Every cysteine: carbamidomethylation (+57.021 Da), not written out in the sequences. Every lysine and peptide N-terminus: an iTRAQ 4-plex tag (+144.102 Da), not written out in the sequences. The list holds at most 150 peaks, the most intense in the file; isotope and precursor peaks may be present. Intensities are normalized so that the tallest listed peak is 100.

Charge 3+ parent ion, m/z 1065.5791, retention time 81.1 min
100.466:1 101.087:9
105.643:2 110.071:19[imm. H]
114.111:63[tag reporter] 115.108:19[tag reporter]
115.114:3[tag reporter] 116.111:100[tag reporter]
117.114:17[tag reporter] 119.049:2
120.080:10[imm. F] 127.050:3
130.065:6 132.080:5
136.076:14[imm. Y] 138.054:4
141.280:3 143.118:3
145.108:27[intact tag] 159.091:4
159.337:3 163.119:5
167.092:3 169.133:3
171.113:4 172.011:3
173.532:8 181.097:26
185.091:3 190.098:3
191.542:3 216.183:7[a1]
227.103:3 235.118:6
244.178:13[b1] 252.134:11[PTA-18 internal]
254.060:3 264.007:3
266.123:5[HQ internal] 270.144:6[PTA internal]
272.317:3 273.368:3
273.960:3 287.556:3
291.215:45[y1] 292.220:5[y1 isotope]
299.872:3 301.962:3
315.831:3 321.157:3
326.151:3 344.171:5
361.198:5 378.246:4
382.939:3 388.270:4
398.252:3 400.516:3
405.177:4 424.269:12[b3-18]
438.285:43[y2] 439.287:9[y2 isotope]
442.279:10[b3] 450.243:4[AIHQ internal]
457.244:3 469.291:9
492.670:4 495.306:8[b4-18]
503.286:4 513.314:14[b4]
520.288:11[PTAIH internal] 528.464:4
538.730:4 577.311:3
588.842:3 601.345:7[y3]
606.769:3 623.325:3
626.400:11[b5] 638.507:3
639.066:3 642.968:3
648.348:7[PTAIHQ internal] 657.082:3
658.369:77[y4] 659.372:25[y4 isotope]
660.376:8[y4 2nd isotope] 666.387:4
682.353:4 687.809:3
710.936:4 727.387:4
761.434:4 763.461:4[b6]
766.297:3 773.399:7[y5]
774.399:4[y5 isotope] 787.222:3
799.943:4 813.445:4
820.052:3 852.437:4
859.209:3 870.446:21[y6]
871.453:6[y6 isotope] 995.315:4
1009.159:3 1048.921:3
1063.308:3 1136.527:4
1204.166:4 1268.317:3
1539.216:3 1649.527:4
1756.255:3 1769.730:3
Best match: VPTAIHQLYLDSNKIETIPN[+0.9840]GYFK (firm)
Chemical formula: C140[13C]9H232N33[15N]3O41
Monoisotopic mass: 3193.7389 Da
Error: -7.3 ppm
Explained intensity: 67%
From protein: Prolargin (PRELP, P51888)
Location: 240-263
Species: Homo sapiens
Measured neutral mass: 3193.715 Da
Order not shown by the fragments: P2-T3, Q7-I18

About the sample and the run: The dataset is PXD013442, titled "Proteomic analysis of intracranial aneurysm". Taxonomy: Homo sapiens. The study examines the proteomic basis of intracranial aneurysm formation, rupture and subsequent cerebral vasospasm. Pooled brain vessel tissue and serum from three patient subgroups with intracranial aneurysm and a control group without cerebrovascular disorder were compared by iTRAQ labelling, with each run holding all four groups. Conditions of this sample: material: brain vessel tissue; groups in itraq mix: control and three intracranial aneurysm subgroups (pooled). Protein cleavage by trypsin. Precursors were fragmented using HCD; instrument: LTQ Orbitrap.